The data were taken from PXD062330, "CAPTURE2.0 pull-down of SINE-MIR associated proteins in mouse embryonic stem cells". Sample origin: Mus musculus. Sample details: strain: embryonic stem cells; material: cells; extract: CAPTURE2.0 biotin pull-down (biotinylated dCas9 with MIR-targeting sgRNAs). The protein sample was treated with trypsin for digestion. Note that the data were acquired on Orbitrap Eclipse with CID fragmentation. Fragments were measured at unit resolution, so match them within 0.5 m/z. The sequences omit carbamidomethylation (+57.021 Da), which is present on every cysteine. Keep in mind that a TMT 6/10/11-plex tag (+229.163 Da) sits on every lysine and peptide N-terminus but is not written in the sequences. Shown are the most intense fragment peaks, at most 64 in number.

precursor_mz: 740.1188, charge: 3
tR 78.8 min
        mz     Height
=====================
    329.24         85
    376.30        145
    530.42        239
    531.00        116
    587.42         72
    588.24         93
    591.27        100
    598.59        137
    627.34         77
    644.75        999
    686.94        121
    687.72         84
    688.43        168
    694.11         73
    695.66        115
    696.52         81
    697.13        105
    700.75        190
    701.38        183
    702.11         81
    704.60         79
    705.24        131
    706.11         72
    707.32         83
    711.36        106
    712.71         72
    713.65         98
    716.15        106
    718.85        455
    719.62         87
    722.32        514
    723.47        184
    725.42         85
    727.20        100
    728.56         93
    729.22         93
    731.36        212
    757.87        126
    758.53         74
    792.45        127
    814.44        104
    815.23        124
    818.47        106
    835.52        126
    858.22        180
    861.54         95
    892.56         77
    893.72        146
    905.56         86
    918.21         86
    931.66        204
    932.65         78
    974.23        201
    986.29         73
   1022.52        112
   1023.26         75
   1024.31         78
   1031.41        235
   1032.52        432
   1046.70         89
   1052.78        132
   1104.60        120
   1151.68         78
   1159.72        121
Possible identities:
- ILMKDIDILNSAGK: 99%
Elemental formula: C91[13C]12H179N20[15N]3O27S | Calculated monoisotopic mass: 2217.3375 Da | Backbone bonds with an ion: 10 of 13 | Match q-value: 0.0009 | From protein: SWI/SNF-related matrix-associated actin-dependent regulator of chromatin subfamily A member 5 (Smarca5, Q91ZW3) | Residues whose order the peaks leave open: I1-M3, K4-D5
Interpreted peaks: 644.75: b7^2; 530.42: b5^2; 931.66: y7; 858.22: b11^2; 688.43: y5-NH3; 893.72: b12^2; 376.30: y1; 705.24: y5; 757.87: b9^2; 1159.72: y9; 818.47: y6; 814.44: b10^2; 591.27: y4; 1046.70: y8; 932.65: y7 13C; 587.42: b3; 706.11: y5 13C